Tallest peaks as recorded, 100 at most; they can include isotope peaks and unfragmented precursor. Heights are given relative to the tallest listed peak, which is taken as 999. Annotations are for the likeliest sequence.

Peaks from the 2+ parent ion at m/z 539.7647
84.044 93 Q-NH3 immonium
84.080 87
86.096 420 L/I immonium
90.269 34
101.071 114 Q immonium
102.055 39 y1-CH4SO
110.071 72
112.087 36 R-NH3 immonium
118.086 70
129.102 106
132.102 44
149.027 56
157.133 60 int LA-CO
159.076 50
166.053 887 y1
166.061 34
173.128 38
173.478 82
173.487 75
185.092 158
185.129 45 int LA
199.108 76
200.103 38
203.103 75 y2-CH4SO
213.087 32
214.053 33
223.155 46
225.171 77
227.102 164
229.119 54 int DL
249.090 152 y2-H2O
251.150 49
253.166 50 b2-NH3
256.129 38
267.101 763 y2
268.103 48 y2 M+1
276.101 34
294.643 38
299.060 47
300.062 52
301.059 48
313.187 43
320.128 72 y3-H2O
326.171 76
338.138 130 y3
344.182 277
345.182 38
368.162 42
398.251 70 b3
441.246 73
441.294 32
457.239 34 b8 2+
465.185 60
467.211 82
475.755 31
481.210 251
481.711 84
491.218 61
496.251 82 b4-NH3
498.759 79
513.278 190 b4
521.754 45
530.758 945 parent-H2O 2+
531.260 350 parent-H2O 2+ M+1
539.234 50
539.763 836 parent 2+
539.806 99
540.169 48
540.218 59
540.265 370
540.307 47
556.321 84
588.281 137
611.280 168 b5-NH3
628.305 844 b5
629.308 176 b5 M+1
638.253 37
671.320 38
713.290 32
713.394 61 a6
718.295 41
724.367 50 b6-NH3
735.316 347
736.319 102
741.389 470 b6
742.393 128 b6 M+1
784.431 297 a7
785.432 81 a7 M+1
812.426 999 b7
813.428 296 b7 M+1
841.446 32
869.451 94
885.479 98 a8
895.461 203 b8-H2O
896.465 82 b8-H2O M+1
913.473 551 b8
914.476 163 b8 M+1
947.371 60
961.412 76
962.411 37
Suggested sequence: RLQDDLATM[+15.9949] (99%)
Modified residues: oxidation on M9
Formula: C43H75N13O17S
Calculated mass: 1077.5125 Da
Precursor error: +2.2 ppm
Backbone bonds with an ion: 6 of 8
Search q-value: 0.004
From protein: Centrosomal protein of 135 kDa (CEP135, Q66GS9)
Location: 822-830
Stretches of unproven order: R1-Q3

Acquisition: Organism: Homo sapiens. Sample conditions: run type: fraction series; strain: SK-N-MC expressing HLA-A*02:01; material: cells; health: Ewing sarcoma; treatment: interferon gamma; dose: 100 IU/mL; time: 24 h; extract: HLA class I peptides (bb7.2 immunoprecipitation); fraction: 8. Protease: none. MS2 spectra: HCD, acquired on Orbitrap Fusion.